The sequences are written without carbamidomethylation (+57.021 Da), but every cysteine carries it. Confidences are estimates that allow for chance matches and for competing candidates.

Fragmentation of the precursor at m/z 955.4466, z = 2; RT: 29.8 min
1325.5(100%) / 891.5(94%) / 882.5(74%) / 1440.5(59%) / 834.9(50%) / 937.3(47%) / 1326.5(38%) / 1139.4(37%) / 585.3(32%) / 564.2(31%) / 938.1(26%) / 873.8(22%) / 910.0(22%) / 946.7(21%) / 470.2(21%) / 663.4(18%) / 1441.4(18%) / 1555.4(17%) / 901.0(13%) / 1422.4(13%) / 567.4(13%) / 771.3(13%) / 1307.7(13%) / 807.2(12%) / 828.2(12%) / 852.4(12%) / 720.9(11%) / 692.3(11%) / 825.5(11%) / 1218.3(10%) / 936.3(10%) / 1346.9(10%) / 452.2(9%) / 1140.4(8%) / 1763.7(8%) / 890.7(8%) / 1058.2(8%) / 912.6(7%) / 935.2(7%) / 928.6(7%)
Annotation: y11 at 1325.5 | y15++ at 891.5 | b15++ or y15-H2O++ at 882.5 | y12 at 1440.5 | y14++ at 834.9 | y11 isotope at 1326.5 | y10 at 1139.4 | b5 at 585.3 | y5 at 564.2 | precursor-H2O++ at 946.7 | b4 at 470.2 | y11++ at 663.4 | y12 isotope at 1441.4 | y13 at 1555.4 | y12-H2O at 1422.4 | b5-H2O at 567.4 | b6 at 771.3 | b7 at 828.2 | y7 at 852.4 | y12++ at 720.9 | y6 at 692.3 | y8-NH3 at 936.3 | b4-H2O at 452.2 | y10 isotope at 1140.4 | b9 at 1058.2 | y8-H2O at 935.2
Leading candidate: KILDDWGETCKGCAEK
ID confidence: very high, 99%
Lower-ranked matches: none in contention
Mods: only the fixed ones
Molecular formula: C80H128N22O28S2
Mass error: +4.0 ppm
Matched intensity: 77%
Cleavages seen: 10 of 15
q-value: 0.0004
From protein: Mesencephalic astrocyte-derived neurotrophic factor (MANF, P55145)
Residues: 142-157

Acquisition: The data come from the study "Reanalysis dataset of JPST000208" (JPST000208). The sample under study is from Homo sapiens. Sample details: material: cultured cells; health: colorectal cancer; mixed cell lines: SW480 (non-metastatic) and SW620 (metastatic). For digestion, trypsin was used. MS instrument: LTQ Orbitrap Velos. Fragments were measured at unit resolution, so match them within 0.5 m/z.